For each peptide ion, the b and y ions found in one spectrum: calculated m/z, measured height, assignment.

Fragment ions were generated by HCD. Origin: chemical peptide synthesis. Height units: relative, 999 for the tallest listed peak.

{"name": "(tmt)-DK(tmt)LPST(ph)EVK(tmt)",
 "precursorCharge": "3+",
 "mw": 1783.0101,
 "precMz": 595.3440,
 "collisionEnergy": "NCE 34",
 "x": [345.197, 351.731, 376.276, 408.273, 456.800, 475.344, 485.246, 500.316, 604.387, 655.344, 702.455, 704.878, 720.417, 969.486],
 "RelativeIntensity": [220, 270, 539, 999, 230, 270, 60, 320, 519, 30, 60, 50, 140, 60],
 "annotation": ["b1", "b2^2", "y1", "b3^2", "b4^2", "y2", "y6^2", "b5^2", "y3", "b7^2", "b2", "b8^2", "y8^2", "y6"]}

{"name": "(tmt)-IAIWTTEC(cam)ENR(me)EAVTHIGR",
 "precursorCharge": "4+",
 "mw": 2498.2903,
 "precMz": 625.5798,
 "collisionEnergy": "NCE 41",
 "x": [175.119, 232.140, 241.645, 292.169, 343.254, 345.224, 414.291, 482.283, 526.802, 527.375, 583.331, 583.823, 648.344, 682.399, 713.455, 728.360, 753.437, 792.881, 814.502, 843.405, 882.479, 893.929],
 "RelativeIntensity": [130, 140, 50, 20, 340, 140, 999, 140, 30, 899, 190, 130, 50, 60, 150, 220, 90, 150, 50, 230, 80, 140],
 "annotation": ["y1", "y2", "y4^2", "y5^2", "b1", "y3", "b2", "y4", "y9^2", "b3", "y5", "y10^2", "y11^2", "y6", "b4", "y12^2", "y7", "y13^2", "b5", "y14^2", "y8", "y15^2"]}

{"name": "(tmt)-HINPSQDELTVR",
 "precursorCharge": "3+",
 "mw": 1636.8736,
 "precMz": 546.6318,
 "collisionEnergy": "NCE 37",
 "x": [175.119, 184.118, 240.660, 274.187, 297.682, 346.208, 367.229, 375.235, 389.724, 480.313, 488.319, 511.267, 522.770, 594.356, 617.362, 732.389, 778.441, 860.447, 947.479, 1044.532],
 "RelativeIntensity": [190, 50, 40, 60, 789, 160, 999, 160, 30, 420, 220, 20, 50, 869, 360, 480, 50, 440, 330, 220],
 "annotation": ["y1", "b1^2", "b2^2", "y2", "b3^2", "b4^2", "b1", "y3", "b5^2", "b2", "y4", "b7^2", "y9^2", "b3", "y5", "y6", "b5", "y7", "y8", "y9"]}